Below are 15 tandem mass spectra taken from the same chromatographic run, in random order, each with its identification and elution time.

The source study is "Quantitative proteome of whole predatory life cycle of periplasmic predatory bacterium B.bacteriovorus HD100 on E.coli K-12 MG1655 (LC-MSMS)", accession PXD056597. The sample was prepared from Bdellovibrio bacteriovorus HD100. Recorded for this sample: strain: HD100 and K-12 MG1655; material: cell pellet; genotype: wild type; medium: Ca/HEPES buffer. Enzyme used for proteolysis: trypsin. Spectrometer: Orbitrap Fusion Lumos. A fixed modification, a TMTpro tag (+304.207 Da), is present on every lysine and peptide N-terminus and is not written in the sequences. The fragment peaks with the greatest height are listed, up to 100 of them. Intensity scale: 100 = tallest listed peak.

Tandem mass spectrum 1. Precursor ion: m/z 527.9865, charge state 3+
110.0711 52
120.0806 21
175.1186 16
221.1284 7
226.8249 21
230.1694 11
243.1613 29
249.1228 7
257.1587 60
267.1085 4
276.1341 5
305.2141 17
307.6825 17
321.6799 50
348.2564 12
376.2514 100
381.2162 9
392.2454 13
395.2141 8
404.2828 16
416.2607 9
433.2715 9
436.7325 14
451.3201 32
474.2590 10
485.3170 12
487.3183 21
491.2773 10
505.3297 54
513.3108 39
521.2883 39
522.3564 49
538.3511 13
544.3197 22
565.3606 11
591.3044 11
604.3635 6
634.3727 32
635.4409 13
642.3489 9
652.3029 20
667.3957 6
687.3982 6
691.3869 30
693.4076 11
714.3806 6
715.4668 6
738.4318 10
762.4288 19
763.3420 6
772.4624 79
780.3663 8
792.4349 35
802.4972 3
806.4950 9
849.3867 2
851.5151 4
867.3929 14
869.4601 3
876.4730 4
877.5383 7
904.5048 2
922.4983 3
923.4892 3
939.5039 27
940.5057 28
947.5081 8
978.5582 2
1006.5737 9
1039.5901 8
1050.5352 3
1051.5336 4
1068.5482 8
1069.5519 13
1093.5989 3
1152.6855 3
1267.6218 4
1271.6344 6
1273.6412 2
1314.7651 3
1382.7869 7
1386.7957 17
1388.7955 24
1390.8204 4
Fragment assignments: 305.2141 is intact tag, 392.2454 is b1, 451.3201 is y1, 505.3297 is y2-17, 521.2883 is b2, 522.3564 is y2, 634.3727 is b3, 635.4409 is y3, 762.4288 is b4, 876.4730 is b5, 947.5081 is b6
Peptide: SELQNAIAK
Assignment confidence: 99%
Lower-ranked matches: none close
Likely interfering peptide: AHEFTFQQLR, 3+, precursor 527.62. Ions: 175.1186 is y1, 416.2607 is y3, 513.3108 is b2, 544.3197 is y4, 642.3489 is b3, 691.3869 is y5, 792.4349 is y6, 939.5039 is y7, 1068.5482 is y8
tR = 57.7 min

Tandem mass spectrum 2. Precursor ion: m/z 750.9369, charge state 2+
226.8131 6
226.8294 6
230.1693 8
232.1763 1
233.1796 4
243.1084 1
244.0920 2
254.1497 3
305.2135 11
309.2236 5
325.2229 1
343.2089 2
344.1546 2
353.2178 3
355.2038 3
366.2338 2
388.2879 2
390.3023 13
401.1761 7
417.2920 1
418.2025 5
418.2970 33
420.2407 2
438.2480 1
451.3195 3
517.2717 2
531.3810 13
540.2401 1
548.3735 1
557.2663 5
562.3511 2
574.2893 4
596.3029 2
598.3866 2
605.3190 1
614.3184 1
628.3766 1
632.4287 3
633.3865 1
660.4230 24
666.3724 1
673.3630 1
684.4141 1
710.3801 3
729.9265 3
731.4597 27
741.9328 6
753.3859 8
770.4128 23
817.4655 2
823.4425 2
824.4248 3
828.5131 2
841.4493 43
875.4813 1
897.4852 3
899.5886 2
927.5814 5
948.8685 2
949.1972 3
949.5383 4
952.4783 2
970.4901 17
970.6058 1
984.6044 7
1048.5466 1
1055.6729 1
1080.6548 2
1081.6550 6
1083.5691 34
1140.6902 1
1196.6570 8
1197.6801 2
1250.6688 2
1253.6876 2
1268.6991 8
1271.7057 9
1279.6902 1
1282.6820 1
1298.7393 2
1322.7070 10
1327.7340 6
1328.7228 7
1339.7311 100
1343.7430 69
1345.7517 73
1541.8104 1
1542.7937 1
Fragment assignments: 244.0920 is internal GGE, 254.1497 is internal PVG, 305.2135 is intact tag, 344.1546 is y3-17, 353.2178 is internal PVGV, 390.3023 is a1, 401.1761 is y4-17, 418.2025 is y4, 418.2970 is b1, 517.2717 is y5, 531.3810 is b2, 557.2663 is y6-17, 574.2893 is y6, 632.4287 is a3, 660.4230 is b3, 673.3630 is y7, 731.4597 is b4, 741.9328 is parent-18^2, 753.3859 is y8-17, 770.4128 is y8, 823.4425 is y9-18, 824.4248 is y9-17, 828.5131 is b5, 841.4493 is y9, 899.5886 is a6, 927.5814 is b6, 952.4783 is y10-18, 970.4901 is y10, 984.6044 is b7, 1083.5691 is y11, 1140.6902 is b9
Peptide: LLEAPVGVGGER
Assignment confidence: 99%
Lower-ranked matches: none close
Likely interfering peptide: DGQIVLNIAPR, 2+, precursor 750.45. Ions: 343.2089 is y3, 605.3190 is b3, 817.4655 is b5, 1080.6548 is y10
tR = 68.2 min

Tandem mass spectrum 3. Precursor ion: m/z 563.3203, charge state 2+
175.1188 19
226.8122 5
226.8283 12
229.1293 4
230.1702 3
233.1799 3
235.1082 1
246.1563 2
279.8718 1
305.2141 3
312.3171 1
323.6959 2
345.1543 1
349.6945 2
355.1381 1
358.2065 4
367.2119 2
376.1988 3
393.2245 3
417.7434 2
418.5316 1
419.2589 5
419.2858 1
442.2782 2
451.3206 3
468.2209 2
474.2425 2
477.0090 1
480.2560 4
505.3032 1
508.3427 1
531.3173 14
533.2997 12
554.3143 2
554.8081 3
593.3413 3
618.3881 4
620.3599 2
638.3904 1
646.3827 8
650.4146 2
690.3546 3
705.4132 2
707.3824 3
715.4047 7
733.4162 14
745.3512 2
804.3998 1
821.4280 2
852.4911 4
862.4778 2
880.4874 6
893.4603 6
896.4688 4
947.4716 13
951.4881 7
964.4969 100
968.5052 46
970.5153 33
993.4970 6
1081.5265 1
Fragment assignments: 175.1188 is y1, 229.1293 is y2-17, 246.1563 is y2, 305.2141 is intact tag, 376.1988 is y3-17, 393.2245 is y3, 419.2589 is b1, 480.2560 is y4, 505.3032 is a2, 533.2997 is b2, 554.3143 is parent-18^2, 554.8081 is parent-17^2, 593.3413 is y5, 618.3881 is a3, 646.3827 is b3, 690.3546 is y6-17, 707.3824 is y6, 715.4047 is b4-18, 733.4162 is b4, 852.4911 is a5, 862.4778 is b5-18, 880.4874 is b5
Peptide: NNLSFAR
Assignment confidence: 99%
Lower-ranked matches: none close
tR = 48.1 min

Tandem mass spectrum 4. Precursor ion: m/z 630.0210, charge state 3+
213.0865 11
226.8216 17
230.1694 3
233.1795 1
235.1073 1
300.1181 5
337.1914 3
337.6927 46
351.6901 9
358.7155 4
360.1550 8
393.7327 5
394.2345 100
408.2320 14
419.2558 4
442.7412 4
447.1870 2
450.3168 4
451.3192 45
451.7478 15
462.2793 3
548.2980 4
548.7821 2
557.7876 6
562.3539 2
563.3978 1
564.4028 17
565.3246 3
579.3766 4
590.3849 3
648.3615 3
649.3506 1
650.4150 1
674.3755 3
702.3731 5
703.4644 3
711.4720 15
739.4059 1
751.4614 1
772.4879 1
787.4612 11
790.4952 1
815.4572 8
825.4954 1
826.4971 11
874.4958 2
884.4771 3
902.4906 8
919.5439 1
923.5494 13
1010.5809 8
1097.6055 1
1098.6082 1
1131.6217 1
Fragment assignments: 360.1550 is internal MEV, 419.2558 is b1, 447.1870 is internal SMEV, 451.3192 is y1, 462.2793 is y5^2, 564.4028 is y2, 923.5494 is y5, 1010.5809 is y6
Peptide: NLNTMSMEVIK
Assignment confidence: 95%
Lower-ranked matches: none close
tR = 62.4 min

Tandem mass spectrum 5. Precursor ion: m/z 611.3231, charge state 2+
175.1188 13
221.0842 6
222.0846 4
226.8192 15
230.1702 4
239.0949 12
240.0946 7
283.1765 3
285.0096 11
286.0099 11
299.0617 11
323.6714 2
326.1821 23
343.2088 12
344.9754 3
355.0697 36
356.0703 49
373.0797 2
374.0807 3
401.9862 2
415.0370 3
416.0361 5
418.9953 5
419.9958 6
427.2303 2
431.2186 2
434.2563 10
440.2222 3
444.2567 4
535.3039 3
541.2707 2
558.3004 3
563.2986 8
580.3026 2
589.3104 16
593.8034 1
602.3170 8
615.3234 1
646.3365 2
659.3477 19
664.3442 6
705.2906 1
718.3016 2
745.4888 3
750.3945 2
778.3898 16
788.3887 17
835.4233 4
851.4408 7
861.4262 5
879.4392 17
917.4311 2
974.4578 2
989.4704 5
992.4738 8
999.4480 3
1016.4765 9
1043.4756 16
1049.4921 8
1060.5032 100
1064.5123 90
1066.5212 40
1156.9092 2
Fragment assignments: 175.1188 is y1, 326.1821 is y3-17, 343.2088 is y3, 427.2303 is y4-17, 434.2563 is b1, 444.2567 is y4, 535.3039 is a2, 541.2707 is y5-17, 558.3004 is y5, 563.2986 is b2, 602.3170 is parent-18^2, 646.3365 is b3-18, 659.3477 is y6, 664.3442 is b3, 750.3945 is a4, 778.3898 is b4, 788.3887 is y7, 851.4408 is a5, 861.4262 is b5-18, 879.4392 is b5
Peptide: EETNTPAR
Assignment confidence: 99%
Lower-ranked matches: none close
tR = 24.1 min

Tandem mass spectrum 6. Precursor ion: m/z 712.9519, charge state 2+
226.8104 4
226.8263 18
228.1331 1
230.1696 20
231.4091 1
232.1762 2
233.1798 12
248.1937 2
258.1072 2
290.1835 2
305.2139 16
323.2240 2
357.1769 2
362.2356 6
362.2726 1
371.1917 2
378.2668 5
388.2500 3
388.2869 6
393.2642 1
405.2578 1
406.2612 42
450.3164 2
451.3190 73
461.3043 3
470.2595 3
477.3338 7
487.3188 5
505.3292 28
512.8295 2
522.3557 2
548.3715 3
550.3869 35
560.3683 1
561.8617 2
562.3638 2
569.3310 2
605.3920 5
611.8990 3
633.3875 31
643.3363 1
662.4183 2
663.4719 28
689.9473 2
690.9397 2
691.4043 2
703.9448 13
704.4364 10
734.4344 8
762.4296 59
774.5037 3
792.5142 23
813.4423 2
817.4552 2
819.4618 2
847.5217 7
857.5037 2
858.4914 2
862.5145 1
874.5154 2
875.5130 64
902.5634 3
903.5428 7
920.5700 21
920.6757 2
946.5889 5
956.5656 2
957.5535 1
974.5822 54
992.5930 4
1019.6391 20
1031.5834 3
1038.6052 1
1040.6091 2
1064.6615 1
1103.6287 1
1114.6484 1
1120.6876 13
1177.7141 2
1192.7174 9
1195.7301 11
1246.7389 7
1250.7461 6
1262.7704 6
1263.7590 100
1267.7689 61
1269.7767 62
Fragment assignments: 228.1331 is internal VQ, 258.1072 is internal QE, 305.2139 is intact tag, 357.1769 is internal VQE, 371.1917 is internal QEL, 378.2668 is a1, 388.2500 is y4-17^2, 406.2612 is b1, 451.3190 is y1, 470.2595 is internal VQEL, 477.3338 is a2, 487.3188 is b2-18, 505.3292 is b2, 550.3869 is y2, 605.3920 is a3, 633.3875 is b3, 663.4719 is y3, 703.9448 is parent-18^2, 704.4364 is parent-17^2, 734.4344 is a4, 762.4296 is b4, 774.5037 is y4-18, 792.5142 is y4, 847.5217 is a5, 857.5037 is b5-18, 858.4914 is b5-17, 875.5130 is b5, 902.5634 is y5-18, 903.5428 is y5-17, 920.5700 is y5, 946.5889 is a6, 956.5656 is b6-18, 957.5535 is b6-17, 974.5822 is b6, 1019.6391 is y6
Peptide: TVQELVK
Assignment confidence: 99%
Lower-ranked matches: none close
tR = 60.7 min

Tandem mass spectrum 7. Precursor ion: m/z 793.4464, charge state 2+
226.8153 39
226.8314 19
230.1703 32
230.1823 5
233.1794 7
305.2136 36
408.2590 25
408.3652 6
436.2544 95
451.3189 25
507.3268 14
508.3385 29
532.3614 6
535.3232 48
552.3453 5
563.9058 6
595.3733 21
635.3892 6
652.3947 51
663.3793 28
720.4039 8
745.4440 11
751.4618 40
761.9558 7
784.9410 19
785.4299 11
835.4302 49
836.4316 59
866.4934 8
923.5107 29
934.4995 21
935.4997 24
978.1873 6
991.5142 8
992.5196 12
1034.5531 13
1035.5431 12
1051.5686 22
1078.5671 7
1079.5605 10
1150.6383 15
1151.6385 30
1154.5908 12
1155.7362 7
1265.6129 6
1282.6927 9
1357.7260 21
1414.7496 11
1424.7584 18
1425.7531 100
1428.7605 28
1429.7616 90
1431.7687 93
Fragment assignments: 305.2136 is intact tag, 408.2590 is a1, 436.2544 is b1, 451.3189 is y1, 507.3268 is a2, 508.3385 is y2, 535.3232 is b2, 595.3733 is y3, 635.3892 is a3, 652.3947 is y4, 663.3793 is b3, 720.4039 is b4, 751.4618 is y5, 835.4302 is b5, 866.4934 is y6, 923.5107 is y7, 934.4995 is b6, 935.4997 is b6+i, 991.5142 is b7, 1034.5531 is y8-17, 1051.5686 is y8, 1150.6383 is y9
Peptide: MVQGDVGSGK
Assignment confidence: 99%
Lower-ranked matches: none close
tR = 48.3 min

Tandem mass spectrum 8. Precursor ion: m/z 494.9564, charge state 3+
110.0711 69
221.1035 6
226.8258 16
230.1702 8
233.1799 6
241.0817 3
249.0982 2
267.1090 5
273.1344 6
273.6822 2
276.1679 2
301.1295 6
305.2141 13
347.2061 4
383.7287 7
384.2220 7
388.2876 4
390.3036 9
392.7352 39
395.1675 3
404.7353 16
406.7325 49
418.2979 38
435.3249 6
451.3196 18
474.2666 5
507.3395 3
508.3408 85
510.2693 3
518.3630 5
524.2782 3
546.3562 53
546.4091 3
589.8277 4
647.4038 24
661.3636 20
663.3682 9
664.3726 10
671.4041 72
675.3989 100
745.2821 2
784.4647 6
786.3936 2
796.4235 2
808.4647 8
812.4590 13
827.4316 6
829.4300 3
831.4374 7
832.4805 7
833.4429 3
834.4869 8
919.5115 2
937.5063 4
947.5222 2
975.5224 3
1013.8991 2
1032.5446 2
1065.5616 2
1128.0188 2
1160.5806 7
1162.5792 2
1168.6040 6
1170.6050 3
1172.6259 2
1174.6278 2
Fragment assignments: 110.0711 is imm H, 249.0982 is internal EH-18, 267.1090 is internal EH, 273.1344 is internal HY-28, 301.1295 is internal HY, 305.2141 is intact tag, 390.3036 is a1, 395.1675 is internal QEH, 404.7353 is y4^2, 406.7325 is b4^2, 418.2979 is b1, 451.3196 is y1, 508.3408 is y2, 518.3630 is a2, 524.2782 is y6-18^2, 546.3562 is b2, 647.4038 is a3, 671.4041 is y3, 675.3989 is b3, 784.4647 is a4, 808.4647 is y4, 812.4590 is b4, 937.5063 is y5, 947.5222 is a5, 975.5224 is b5, 1032.5446 is b6, 1065.5616 is y6
Peptide: LQEHYGK
Assignment confidence: 99%
Lower-ranked matches: none close
tR = 43.4 min

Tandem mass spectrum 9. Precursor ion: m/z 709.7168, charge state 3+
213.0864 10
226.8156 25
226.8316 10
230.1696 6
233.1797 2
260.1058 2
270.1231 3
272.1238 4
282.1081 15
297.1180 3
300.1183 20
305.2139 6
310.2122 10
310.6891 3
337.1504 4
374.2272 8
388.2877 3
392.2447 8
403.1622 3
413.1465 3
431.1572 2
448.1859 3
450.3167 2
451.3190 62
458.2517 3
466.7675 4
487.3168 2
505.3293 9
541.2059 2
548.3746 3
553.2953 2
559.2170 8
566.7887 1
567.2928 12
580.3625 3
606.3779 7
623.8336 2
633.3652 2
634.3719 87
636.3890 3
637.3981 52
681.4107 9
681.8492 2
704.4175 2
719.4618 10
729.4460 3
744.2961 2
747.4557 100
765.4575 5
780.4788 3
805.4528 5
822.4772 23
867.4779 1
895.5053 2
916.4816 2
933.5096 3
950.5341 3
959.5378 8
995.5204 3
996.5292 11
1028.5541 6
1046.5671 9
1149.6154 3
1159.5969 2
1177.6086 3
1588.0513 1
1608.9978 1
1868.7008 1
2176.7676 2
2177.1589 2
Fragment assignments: 213.0864 is internal PD, 260.1058 is internal MQ, 282.1081 is internal PDS-18, 300.1183 is internal PDS, 305.2139 is intact tag, 310.6891 is y2-17^2, 392.2447 is b1, 431.1572 is internal PDSM, 451.3190 is y1, 487.3168 is b2-18, 505.3293 is b2, 559.2170 is internal PDSMQ, 606.3779 is a3, 634.3719 is b3, 637.3981 is y2, 719.4618 is a4, 729.4460 is b4-18, 747.4557 is b4, 765.4575 is y3, 805.4528 is y4-17, 822.4772 is y4, 933.5096 is y5-17, 950.5341 is y5, 959.5378 is b6, 1028.5541 is b7-18, 1046.5671 is b7, 1149.6154 is a8, 1159.5969 is b8-18, 1177.6086 is b8
Peptide: SLEIPDSMQGQWK
Assignment confidence: 99%
Lower-ranked matches: none close
tR = 76.6 min

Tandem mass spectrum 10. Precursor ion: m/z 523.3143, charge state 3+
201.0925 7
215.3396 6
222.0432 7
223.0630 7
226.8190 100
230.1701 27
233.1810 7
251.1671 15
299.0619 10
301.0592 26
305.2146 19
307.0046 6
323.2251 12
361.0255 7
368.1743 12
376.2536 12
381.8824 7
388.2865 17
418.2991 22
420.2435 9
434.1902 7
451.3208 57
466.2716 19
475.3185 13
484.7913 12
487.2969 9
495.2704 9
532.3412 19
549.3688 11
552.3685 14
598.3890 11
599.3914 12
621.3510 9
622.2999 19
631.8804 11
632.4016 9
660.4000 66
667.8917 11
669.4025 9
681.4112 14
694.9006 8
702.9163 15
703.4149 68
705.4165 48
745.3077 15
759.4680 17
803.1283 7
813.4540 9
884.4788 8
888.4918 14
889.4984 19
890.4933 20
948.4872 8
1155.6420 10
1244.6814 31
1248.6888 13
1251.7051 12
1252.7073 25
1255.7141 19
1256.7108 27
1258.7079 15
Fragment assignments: 305.2146 is intact tag, 418.2991 is b1, 451.3208 is y1, 475.3185 is b2, 532.3412 is b3, 552.3685 is y2, 632.4016 is a4, 660.4000 is b4, 681.4112 is y3, 759.4680 is b5
Peptide: IGGQVQETK
Assignment confidence: 99%
Lower-ranked matches: none close
tR = 48.0 min

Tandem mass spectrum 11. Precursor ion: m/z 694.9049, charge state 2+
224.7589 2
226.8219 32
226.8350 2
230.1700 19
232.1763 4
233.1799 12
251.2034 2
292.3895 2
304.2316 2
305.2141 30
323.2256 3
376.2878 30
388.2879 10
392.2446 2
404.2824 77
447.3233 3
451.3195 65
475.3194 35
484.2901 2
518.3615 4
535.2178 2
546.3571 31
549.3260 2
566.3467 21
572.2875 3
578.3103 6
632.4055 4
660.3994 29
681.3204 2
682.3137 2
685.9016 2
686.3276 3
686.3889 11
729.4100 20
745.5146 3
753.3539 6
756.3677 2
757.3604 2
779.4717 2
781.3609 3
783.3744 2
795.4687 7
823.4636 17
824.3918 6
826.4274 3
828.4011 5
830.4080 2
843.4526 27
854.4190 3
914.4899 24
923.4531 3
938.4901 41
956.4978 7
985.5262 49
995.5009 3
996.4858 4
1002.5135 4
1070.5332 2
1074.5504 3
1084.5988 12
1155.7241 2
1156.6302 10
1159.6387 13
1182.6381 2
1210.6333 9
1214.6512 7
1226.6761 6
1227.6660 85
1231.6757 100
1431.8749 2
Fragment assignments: 305.2141 is intact tag, 376.2878 is a1, 404.2824 is b1, 447.3233 is a2, 451.3195 is y1, 475.3194 is b2, 518.3615 is a3, 546.3571 is b3, 566.3467 is y2, 632.4055 is a4, 660.3994 is b4, 685.9016 is parent-18^2, 686.3889 is parent-17^2, 729.4100 is y3, 795.4687 is a5, 823.4636 is b5, 826.4274 is y4-17, 843.4526 is y4, 914.4899 is y5, 938.4901 is b6, 985.5262 is y6
Peptide: VAANYDK
Assignment confidence: 99%
Lower-ranked matches: none close
tR = 46.3 min

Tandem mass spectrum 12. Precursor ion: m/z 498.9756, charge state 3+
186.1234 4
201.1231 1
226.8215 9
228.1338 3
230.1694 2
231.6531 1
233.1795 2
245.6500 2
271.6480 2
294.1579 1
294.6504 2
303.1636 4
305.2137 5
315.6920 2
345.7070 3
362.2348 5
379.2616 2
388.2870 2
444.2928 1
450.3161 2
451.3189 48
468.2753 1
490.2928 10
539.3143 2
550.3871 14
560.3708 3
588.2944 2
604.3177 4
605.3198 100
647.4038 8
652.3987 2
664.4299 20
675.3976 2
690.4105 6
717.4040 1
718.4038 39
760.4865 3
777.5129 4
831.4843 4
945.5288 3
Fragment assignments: 228.1338 is internal IN, 305.2137 is intact tag, 362.2348 is b1, 451.3189 is y1, 490.2928 is b2, 550.3871 is y2, 588.2944 is b3-17, 605.3198 is b3, 647.4038 is y3-17, 664.4299 is y3, 690.4105 is a4, 718.4038 is b4, 760.4865 is y4-17, 777.5129 is y4, 831.4843 is b5, 945.5288 is b6
Peptide: GQDIINVK
Assignment confidence: 99%
Lower-ranked matches: none close
tR = 60.2 min

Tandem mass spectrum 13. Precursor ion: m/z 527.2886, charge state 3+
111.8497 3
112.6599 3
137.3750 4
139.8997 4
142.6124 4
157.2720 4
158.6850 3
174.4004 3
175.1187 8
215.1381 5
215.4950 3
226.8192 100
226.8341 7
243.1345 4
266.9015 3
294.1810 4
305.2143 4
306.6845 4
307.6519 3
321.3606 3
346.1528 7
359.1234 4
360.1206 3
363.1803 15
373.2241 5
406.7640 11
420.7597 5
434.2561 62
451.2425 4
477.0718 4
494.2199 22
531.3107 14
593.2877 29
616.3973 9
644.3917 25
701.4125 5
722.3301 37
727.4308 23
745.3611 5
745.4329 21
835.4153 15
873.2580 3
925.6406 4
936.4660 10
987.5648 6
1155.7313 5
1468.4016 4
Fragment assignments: 175.1187 is y1, 215.1381 is internal LT, 243.1345 is internal LE, 305.2143 is intact tag, 346.1528 is y3-17, 363.1803 is y3, 434.2561 is b1, 494.2199 is y4, 531.3107 is b2, 593.2877 is y5, 616.3973 is a3, 644.3917 is b3, 722.3301 is y6, 727.4308 is b4-18, 745.4329 is b4, 835.4153 is y7, 936.4660 is y8, 987.5648 is b6
Peptide: EPLTLEVMGMR
Assignment confidence: 99%
Lower-ranked matches: none close
tR = 81.5 min

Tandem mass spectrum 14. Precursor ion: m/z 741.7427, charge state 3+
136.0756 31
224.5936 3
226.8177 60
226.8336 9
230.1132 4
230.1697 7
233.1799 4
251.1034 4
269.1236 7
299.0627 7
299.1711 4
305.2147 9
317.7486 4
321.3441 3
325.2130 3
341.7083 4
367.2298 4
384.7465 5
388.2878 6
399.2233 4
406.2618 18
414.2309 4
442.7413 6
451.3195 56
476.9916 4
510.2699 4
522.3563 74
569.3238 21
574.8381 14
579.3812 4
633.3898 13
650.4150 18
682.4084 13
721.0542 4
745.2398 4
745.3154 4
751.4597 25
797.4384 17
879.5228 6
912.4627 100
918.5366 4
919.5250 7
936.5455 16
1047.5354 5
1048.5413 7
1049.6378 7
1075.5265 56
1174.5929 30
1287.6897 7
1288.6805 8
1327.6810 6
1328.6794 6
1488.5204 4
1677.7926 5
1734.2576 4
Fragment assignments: 136.0756 is imm Y, 230.1132 is internal QT, 299.1711 is internal IGQ, 305.2147 is intact tag, 367.2298 is y4-18^2, 406.2618 is b1, 451.3195 is y1, 522.3563 is y2, 569.3238 is b2, 633.3898 is y3-17, 650.4150 is y3, 682.4084 is b3, 751.4597 is y4, 797.4384 is b4, 879.5228 is y5, 912.4627 is b5, 918.5366 is y6-18, 936.5455 is y6, 1047.5354 is a6, 1048.5413 is a6+i, 1075.5265 is b6, 1174.5929 is b7, 1287.6897 is b8
Peptide: TYLDDYVIGQTQAK
Assignment confidence: 99%
Lower-ranked matches: none close
tR = 73.8 min

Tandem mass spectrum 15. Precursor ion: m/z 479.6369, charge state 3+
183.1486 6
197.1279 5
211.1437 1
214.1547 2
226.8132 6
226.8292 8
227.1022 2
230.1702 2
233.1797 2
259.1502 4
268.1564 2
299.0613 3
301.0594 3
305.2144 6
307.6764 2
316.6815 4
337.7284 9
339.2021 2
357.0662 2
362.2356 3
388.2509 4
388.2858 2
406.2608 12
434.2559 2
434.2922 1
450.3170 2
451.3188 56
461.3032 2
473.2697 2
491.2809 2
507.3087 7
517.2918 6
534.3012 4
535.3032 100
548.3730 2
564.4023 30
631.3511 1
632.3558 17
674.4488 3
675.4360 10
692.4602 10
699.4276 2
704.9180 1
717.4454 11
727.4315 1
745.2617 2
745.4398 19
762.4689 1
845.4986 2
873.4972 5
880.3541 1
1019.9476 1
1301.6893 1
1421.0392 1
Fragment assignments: 183.1486 is internal PI-28, 211.1437 is internal PI, 227.1022 is internal EP, 305.2144 is intact tag, 339.2021 is internal PIQ, 406.2608 is b1, 434.2922 is y1-17, 451.3188 is y1, 507.3087 is a2, 517.2918 is b2-18, 535.3032 is b2, 564.4023 is y2, 632.3558 is b3, 674.4488 is y3-18, 675.4360 is y3-17, 692.4602 is y3, 717.4454 is a4, 727.4315 is b4-18, 745.4398 is b4, 845.4986 is a5, 873.4972 is b5
Peptide: TEPIQIK
Assignment confidence: 99%
Lower-ranked matches: none close
tR = 59.3 min